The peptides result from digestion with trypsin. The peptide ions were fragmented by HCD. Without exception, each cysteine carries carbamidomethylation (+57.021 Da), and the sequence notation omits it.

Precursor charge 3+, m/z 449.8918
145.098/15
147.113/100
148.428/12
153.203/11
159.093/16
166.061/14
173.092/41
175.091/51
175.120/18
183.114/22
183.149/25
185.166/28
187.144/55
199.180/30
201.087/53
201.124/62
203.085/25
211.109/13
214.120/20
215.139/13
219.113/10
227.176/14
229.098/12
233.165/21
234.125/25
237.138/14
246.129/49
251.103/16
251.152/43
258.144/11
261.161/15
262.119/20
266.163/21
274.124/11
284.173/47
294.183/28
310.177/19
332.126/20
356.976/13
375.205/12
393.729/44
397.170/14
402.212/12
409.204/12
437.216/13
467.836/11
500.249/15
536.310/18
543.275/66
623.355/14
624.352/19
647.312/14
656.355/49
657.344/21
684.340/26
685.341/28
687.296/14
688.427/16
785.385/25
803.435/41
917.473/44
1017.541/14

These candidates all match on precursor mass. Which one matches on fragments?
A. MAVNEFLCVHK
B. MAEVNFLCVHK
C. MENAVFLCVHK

Result: B, MAEVNFLCVHK. Number of matched b and y ions: 7 for A, 9 for B and 6 for C.

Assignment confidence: 0.99
Assigned peaks: {"y_1": 147.11, "a_2": 175.09, "b_2": 203.09, "y_2-H2O": 266.16, "y_2": 284.17, "b_3": 332.13, "int(NFL)": 375.21, "int(CVH)": 397.17, "y_6++": 402.21, "y_8-NH3++": 500.25, "y_4": 543.28, "y_5": 656.36, "y_6": 803.44, "y_7": 917.47}